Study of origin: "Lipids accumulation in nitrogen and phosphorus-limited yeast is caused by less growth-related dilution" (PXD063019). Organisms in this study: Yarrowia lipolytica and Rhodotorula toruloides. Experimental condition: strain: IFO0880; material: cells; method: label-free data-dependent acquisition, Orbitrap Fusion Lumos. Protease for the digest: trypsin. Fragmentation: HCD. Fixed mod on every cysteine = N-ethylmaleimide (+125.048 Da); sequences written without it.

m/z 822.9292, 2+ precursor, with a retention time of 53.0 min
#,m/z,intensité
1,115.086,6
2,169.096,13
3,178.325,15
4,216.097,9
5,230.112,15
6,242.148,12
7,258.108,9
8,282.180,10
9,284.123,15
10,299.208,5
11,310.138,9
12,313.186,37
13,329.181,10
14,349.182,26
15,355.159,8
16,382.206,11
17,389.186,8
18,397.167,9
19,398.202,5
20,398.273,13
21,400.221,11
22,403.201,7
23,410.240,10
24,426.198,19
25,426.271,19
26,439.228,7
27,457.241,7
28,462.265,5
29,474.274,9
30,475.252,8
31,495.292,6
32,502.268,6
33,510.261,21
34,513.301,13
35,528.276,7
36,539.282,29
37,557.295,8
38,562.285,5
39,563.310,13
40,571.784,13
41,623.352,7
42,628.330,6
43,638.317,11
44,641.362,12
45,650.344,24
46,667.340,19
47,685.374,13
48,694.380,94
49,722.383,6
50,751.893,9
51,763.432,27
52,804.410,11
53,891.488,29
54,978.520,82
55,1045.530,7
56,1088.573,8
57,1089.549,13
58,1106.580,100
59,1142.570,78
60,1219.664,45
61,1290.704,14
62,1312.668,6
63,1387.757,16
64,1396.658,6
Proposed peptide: AADPALQSQLSTISSR
Chance of being right: 0.99
Share of listed intensity explained: 69% | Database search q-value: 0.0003 | Precursor neutral mass: 1643.844 Da | Order not shown by the fragments: S14-R16
Ions assigned: 115.086 a2, 169.096 internal PA, 216.097 internal QS, 230.112 a3, 242.148 internal LQ, 258.108 b3, 282.180 internal PAL, 284.123 internal ADP, 313.186 internal ALQ, 329.181 internal LQS, 349.182 y3, 355.159 b4, 398.202 a5, 400.221 internal ALQS, 410.240 internal PALQ, 426.198 b5, 457.241 internal LQSQ, 462.265 y4, 539.282 b6, 563.310 y5, 650.344 y6, 667.340 b7, 685.374 y13-18^2, 694.380 y13^2, 751.893 y14^2, 763.432 y7, 891.488 y8, 978.520 y9, 1088.573 y10-18, 1089.549 y10-17, 1106.580 y10, 1219.664 y11, 1290.704 y12, 1387.757 y13